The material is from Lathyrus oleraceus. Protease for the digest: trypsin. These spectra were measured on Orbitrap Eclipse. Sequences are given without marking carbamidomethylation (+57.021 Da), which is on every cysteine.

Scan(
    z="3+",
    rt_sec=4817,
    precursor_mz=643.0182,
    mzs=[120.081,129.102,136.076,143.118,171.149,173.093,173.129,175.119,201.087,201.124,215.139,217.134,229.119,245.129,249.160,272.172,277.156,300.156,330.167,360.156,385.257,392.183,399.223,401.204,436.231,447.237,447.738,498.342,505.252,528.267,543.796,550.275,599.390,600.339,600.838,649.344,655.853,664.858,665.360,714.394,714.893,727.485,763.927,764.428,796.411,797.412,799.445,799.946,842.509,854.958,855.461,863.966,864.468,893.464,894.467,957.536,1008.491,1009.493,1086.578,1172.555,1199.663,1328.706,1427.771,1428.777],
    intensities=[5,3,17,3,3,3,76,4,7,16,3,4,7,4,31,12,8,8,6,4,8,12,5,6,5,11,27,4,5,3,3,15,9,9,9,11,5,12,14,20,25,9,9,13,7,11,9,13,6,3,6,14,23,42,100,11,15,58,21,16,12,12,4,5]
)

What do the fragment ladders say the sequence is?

Precursor at m/z 643.0182 and 3+, hence neutral mass 1926.033 Da.

y series, read from the C-terminus, beginning at water plus a proton (19.018):
y1 175.119: +156.101 = R
y2 272.172: +97.053 = P
y3 385.257: +113.085 = L/I
y4 498.342: +113.085 = L/I
y5 599.390: +101.048 = T
y6 727.485: +128.095 = K
y7 842.509: +115.024 = D
y8 957.536: +115.027 = D
y9 1086.578: +129.042 = E
y10 1199.663: +113.085 = L/I
y11 1328.706: +129.043 = E
y12 1427.771: +99.065 = V
From the last y ion up to MH+: 499.27 = a gap that this step does not resolve

Stepping through the b ions from the N-terminus, beginning from a proton (1.007):
b2 201.124: +200.117 = a gap that may be L/I + S, or T + V (this step gives no order)
b3 330.167: +129.043 = E
b4 401.204: +71.037 = A

From b 401.204, y 1427.771 and the neutral mass: 99.07 = V

Combined: [200.117 Da]EAVVELEDDKTLLPR. These steps give only the mass of each gap. Leu and Ile weigh the same, so both are written L.

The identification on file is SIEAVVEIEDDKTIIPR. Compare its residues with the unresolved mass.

- SI: calculated 200.116, observed 200.117
Total: 1926.031 Da calculated, 1926.033 Da from the precursor.

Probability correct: 99%
Peak labels: y1 (175.119) | y2 (272.172) | y3 (385.257) | y4 (498.342) | y5 (599.390) | y6 (727.485) | y7 (842.509) | y8 (957.536) | y9 (1086.578) | y9++ (543.796) | y10 (1199.663) | y10++ (600.339) | y11 (1328.706) | y11++ (664.858) | y12 (1427.771) | y12++ (714.394) | y13++ (763.927) | y14++ (799.445) | y15++ (863.966) | b2 (201.124) | b3 (330.167) | b4 (401.204) | y11-H2O++ (655.853) | y15-H2O++ (854.958) | y15-NH3++ (855.461) | a2 (173.129) | internal EAV (300.156) | internal EAVV (399.223) | y10++ isotope (600.838) | y11++ isotope (665.360) | y12++ isotope (714.893) | y13++ isotope (764.428) | y14++ isotope (799.946) | y15++ isotope (864.468) | y12 isotope (1428.777)